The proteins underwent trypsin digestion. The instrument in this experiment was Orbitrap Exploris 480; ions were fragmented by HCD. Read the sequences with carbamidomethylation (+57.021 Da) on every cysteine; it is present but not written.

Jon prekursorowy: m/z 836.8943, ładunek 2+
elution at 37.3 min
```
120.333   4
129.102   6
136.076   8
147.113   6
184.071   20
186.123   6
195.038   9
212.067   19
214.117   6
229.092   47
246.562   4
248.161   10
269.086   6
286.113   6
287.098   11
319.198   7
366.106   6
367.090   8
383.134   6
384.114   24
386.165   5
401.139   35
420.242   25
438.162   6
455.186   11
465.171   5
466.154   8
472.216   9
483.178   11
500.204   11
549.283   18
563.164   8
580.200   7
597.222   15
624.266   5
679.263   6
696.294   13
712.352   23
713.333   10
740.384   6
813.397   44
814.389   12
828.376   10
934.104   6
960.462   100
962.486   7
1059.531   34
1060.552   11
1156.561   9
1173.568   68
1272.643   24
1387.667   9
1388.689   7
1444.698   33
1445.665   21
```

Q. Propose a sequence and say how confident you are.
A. NNGDVNVFTYETATK [confident, 99%]

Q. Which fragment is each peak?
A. {"147.113": "y1", "248.161": "y2", "319.198": "y3", "420.242": "y4", "549.283": "y5", "712.352": "y6", "813.397": "y7", "960.462": "y8", "1059.531": "y9", "1173.568": "y10", "1272.643": "y11", "1387.667": "y12", "1444.698": "y13", "229.092": "b2", "286.113": "b3", "401.139": "b4", "500.204": "b5", "129.102": "y1-H2O", "472.216": "y8-NH3++", "1156.561": "y10-NH3", "212.067": "b2-NH3", "269.086": "b3-NH3", "383.134": "b4-H2O", "384.114": "b4-NH3", "483.178": "b5-NH3", "597.222": "b6-NH3", "696.294": "b7-NH3", "828.376": "parent-NH3++", "186.123": "internal VN-CO", "214.117": "internal VN", "287.098": "internal NGD", "386.165": "internal NGDV", "136.076": "imm(Y)"}

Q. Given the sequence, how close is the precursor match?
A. The calculated m/z is 836.8943, so the error is 0.0 ppm.